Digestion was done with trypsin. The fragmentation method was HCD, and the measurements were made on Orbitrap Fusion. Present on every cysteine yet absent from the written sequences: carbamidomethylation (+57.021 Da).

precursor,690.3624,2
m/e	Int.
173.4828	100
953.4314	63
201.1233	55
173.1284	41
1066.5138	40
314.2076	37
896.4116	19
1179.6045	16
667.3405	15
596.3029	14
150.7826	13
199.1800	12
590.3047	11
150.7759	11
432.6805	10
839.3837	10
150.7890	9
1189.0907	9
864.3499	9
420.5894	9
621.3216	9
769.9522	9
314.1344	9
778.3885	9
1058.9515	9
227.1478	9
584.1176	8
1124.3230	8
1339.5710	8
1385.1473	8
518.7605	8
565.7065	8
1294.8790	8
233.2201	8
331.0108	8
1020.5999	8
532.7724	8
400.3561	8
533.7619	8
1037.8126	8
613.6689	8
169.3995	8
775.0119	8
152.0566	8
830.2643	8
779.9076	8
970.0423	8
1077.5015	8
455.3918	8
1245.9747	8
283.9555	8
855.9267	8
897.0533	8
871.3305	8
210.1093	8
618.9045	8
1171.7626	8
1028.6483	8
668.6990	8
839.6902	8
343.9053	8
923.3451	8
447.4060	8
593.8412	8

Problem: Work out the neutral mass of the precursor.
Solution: With 1.00728 as the proton mass, (m/z − 1.00728) × 2 = 1378.710 Da.

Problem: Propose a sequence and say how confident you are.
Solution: TVILGGGN[+0.9840]ASGYAAK (confidence 0.98)

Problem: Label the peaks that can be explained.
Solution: 596.3029: y6+, 667.3405: y7+, 839.3837: y9+, 896.4116: y10+, 953.4314: y11+, 1066.5138: y12+, 533.7619: y12++, 1179.6045: y13+, 590.3047: y13++, 201.1233: b2+, 314.2076: b3+, 173.1284: a2+

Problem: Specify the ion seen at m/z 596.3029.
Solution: The signal at m/z 596.3029 is annotated y6+: the last 6 residues (SGYAAK), charge 1+.

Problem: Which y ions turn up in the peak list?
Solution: y6, y7, y9, y10, y11, y12 and y13.

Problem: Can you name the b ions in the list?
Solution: b2 and b3.

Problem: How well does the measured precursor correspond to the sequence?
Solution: +0.7 ppm, based on a calculated m/z of 690.3619.